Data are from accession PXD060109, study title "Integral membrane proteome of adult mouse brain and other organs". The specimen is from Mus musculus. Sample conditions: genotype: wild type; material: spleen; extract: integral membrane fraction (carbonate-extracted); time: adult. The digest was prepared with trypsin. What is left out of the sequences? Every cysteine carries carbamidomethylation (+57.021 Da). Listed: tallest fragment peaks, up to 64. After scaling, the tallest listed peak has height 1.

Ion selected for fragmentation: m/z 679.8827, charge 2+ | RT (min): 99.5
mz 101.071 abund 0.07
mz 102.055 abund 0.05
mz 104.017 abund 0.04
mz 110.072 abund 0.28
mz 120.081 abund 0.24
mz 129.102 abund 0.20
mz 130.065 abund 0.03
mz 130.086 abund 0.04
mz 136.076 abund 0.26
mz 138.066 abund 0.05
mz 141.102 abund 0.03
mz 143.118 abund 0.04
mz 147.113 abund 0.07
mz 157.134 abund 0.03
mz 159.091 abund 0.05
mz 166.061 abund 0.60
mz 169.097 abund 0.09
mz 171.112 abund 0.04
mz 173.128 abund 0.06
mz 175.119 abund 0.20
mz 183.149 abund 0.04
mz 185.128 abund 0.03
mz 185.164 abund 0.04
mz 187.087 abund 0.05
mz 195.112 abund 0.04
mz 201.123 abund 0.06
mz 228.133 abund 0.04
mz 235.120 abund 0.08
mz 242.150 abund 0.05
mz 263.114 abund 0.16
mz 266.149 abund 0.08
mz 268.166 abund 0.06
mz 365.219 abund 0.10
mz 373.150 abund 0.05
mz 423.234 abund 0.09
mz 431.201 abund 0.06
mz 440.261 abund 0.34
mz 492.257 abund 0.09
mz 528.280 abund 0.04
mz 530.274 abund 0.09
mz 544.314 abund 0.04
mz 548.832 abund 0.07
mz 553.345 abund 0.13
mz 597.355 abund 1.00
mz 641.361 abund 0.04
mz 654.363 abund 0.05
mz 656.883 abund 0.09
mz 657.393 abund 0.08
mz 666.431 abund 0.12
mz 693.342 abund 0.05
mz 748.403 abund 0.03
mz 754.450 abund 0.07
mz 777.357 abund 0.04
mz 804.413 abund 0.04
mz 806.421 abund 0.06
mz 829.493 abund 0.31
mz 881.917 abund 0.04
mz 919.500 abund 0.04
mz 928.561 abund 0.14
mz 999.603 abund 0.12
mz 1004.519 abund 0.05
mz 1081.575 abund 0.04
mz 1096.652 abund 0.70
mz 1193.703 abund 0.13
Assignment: [Formyl]-HPPAVYLLPPAR 80%
Observed mass: 1357.751 Da
Annotation:
  110.072 immonium H
  136.076 immonium Y
  138.066 a1
  141.102 internal-PA-CO
  143.118 internal-AV-CO
  166.061 b1
  169.097 internal-PA
  171.112 internal-AV
  175.119 y1
  195.112 internal-PP
  235.120 a2
  263.114 b2
  266.149 internal-PPA
  268.166 internal-PAV
  365.219 internal-PPAV
  423.234 y4-NH3
  431.201 b4
  440.261 y4
  528.280 internal-PPAVY
  530.274 b5
  544.314 internal-PAVYL
  548.832 y10^2+
  553.345 y5
  597.355 y11^2+
  641.361 internal-PPAVYL
  657.393 internal-PAVYLL
  666.431 y6
  693.342 b6
  806.421 b7
  829.493 y7
  919.500 b8
  928.561 y8
  999.603 y9
  1096.652 y10
  1193.703 y11